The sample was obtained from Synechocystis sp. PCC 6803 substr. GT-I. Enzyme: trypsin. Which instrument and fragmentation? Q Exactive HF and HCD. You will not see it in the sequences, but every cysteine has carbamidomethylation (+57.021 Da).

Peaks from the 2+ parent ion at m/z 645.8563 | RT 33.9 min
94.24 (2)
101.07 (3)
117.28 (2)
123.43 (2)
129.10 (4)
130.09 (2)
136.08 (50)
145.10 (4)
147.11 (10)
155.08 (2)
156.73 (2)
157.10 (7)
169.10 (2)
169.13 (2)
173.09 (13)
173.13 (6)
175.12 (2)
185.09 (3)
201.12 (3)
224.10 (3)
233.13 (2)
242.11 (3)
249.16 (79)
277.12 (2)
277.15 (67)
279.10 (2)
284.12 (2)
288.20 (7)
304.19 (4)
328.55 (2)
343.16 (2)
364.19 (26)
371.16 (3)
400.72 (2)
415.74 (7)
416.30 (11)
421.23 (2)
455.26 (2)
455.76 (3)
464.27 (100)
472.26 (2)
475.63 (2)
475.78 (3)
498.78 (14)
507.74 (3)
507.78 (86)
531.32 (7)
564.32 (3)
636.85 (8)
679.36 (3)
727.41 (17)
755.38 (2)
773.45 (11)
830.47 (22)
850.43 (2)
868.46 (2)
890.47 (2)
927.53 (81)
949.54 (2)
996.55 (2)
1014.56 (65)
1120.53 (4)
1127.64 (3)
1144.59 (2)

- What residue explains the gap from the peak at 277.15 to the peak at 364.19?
  Peak-to-peak difference 87.04; matches serine (S), residue mass 87.03.

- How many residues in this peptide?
  11 residues in total.

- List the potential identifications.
  YLSPGELDRIK (confidence 99%)

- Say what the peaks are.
  129.10 is y_1-H2O+; 130.09 is y_1-NH3+; 136.08 is Y immonium; 147.11 is y_1+; 155.08 is internal-PG; 157.10 is internal-SP-CO; 173.13 is internal-LS-CO; 185.09 is internal-SP; 201.12 is internal-LS; 224.10 is internal-SPG-H2O; 242.11 is internal-SPG; 249.16 is a_2+; 277.15 is b_2+; 284.12 is internal-PGE; 364.19 is b_3+; 371.16 is internal-SPGE; 415.74 is y_7++; 416.30 is y_3+; 455.26 is y_8-H2O++; 464.27 is y_8++; 498.78 is y_9-H2O++; 507.78 is y_9++; 531.32 is y_4+; 564.32 is y_10++; 636.85 is p-H2O++; 773.45 is y_6+; 830.47 is y_7+; 927.53 is y_8+; 996.55 is y_9-H2O+; 1014.56 is y_9+; 1127.64 is y_10+

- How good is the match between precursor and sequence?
  The deviation from the calculated m/z of 645.8563 is +0.1 ppm.